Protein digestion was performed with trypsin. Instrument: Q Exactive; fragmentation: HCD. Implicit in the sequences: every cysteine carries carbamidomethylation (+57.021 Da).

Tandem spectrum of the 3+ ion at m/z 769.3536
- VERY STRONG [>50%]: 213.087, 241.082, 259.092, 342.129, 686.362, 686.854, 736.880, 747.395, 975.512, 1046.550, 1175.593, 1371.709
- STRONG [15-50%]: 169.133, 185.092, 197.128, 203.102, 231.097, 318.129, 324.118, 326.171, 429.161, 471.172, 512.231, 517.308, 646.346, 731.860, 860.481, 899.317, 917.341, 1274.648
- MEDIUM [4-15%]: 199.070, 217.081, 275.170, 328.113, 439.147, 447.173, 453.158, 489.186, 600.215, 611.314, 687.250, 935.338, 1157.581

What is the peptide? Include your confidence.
{"ETEEESETPVEADLTEK(+114.04)QK": 0.99}

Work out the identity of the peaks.
1371.709 y11, 686.362 y11²⁺, 1175.593 y9, 975.512 y7, 747.395 y5, 1046.550 y8, 213.087 b2-H2O, 241.082 int. EE-H2O, 259.092 int. EE, 342.129 b3-H2O, 736.880 y12²⁺, 860.481 y6, 326.171 int. PVE, 917.341 b8-H2O, 517.308 y3, 169.133 int. PV-CO, 231.097 b2, 646.346 y4, 471.172 b4-H2O, 197.128 int. PV, 1274.648 y10, 512.231 int. PVEAD, 203.102 a2, 318.129 int. SET, 935.338 b8, 600.215 b5-H2O, 199.070 int. ES-H2O, 217.081 int. ES, 687.250 b6-H2O, 1157.581 y9-H2O, 489.186 b4, 447.173 int. ESET, 275.170 y2

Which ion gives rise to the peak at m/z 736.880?
m/z 736.880 is labelled y12²⁺, which refers to the last 12 residues (TPVEADLTEKQK), charge 2+.

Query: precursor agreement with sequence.
The mass error is -2.4 ppm, as the calculated m/z is 769.3554.